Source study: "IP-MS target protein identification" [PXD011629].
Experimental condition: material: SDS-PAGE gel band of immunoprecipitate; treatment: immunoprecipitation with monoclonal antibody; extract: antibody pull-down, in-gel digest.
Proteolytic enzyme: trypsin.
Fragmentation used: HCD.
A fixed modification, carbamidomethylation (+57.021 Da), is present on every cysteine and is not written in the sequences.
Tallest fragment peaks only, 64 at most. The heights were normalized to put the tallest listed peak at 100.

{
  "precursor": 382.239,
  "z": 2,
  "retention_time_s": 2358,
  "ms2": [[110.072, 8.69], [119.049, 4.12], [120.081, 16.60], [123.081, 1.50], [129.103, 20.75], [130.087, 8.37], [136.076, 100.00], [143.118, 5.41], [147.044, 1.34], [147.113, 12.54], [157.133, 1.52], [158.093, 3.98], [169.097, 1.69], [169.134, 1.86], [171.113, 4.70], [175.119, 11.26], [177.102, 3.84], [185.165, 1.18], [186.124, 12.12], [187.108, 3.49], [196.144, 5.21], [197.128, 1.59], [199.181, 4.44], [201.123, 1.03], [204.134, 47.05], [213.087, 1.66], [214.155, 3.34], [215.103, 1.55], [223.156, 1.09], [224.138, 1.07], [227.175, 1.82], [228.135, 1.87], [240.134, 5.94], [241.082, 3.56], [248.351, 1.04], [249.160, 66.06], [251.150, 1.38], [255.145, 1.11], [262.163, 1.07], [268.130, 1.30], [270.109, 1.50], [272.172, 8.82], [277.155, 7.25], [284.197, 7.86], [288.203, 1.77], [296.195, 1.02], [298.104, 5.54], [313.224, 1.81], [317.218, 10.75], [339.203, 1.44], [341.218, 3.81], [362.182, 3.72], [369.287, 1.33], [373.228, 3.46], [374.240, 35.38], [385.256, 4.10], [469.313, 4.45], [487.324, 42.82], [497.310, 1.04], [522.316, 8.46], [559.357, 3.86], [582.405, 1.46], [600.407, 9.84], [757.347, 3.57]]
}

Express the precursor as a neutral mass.
(m/z − 1.00728) × 2 = 762.463 Da.

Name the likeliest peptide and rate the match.
YIIGIGK
Assignment confidence: 99%

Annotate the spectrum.
Imm-Y (136.076); a2 (249.160); y2 (204.134); y5 (487.324); y4 (374.240); y1-H2O (129.103); y1 (147.113); y2-H2O (186.124); y3 (317.218); y6 (600.407); y1-NH3 (130.087); int. IIG (284.197); b2 (277.155); int. IG-CO (143.118); int. IG (171.113); int. II-CO (199.181); int. IGIG (341.218); y2-NH3 (187.108); int. GIG (228.135); int. II (227.175)

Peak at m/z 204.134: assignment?
m/z: 204.134 | Ion: y2 | Description: the last 2 residues (GK), charge 1+

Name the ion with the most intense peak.
You are looking at Imm-Y at m/z 136.076, which corresponds to the immonium ion of tyrosine.